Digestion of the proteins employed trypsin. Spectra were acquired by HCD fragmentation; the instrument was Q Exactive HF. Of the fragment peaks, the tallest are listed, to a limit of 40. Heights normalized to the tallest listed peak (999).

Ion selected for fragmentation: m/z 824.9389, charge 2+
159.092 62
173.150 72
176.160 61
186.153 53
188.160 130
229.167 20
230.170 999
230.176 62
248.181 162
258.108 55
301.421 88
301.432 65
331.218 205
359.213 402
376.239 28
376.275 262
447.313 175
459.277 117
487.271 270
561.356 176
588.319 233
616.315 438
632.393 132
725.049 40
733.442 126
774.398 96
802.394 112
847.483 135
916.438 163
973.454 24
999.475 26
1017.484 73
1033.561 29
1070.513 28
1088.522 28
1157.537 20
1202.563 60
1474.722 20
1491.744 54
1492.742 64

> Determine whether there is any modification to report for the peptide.
Yes, it carries a TMT 6/10/11-plex tag on the N-terminus and a TMT 6/10/11-plex tag on K10.

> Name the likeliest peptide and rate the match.
[TMT6plex]-EQEWNTANAK[TMT6plex]
Match probability: 99%

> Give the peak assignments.
376.28 = y1, 447.31 = y2, 561.36 = y3, 632.39 = y4, 733.44 = y5, 847.48 = y6, 1033.56 = y7, 359.21 = b1, 487.27 = b2, 616.32 = b3, 802.39 = b4, 916.44 = b5, 1017.48 = b6, 1088.52 = b7, 1202.56 = b8, 999.48 = b6-H2O, 1070.51 = b7-H2O, 331.22 = a1, 459.28 = a2, 588.32 = a3, 774.40 = a4, 258.11 = int QE, 159.09 = W immonium, 230.17 = intact tag

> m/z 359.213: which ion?
Assignment for m/z 359.213: b1, i.e. the first residue (E), charge 1+.

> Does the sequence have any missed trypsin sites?
No missed sites.